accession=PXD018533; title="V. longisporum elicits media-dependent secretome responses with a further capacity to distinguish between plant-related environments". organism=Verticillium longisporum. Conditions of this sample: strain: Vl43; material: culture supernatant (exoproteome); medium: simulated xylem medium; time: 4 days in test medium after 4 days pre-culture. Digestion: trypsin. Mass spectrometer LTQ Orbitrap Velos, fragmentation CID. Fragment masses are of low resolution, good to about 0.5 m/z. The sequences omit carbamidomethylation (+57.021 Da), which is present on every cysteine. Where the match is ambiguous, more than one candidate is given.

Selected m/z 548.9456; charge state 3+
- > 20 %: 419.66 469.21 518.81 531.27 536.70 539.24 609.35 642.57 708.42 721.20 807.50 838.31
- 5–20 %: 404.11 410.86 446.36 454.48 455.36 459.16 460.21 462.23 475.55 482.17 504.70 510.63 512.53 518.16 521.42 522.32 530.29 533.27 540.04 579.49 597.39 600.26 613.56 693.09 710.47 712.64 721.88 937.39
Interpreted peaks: 469.21 -> b9²⁺, 708.42 -> y6, 609.35 -> y5, 518.81 -> b10²⁺, 419.66 -> b8²⁺, 807.50 -> y7, 410.86 -> b8-H2O²⁺, 710.47 -> b7, 600.26 -> b11²⁺, 446.36 -> y4, 597.39 -> b6, 459.16 -> y8-H2O²⁺
Ranking:
- TGHTEALQVVYDPSK - 90%
PTMs: none; Chemical formula: C72H113N19O25; Mass error: -0.3 ppm; Share of listed intensity explained: 35%; Precursor neutral mass: 1643.815 Da; Order not fixed by the main ion series: T1-A6, D12-K15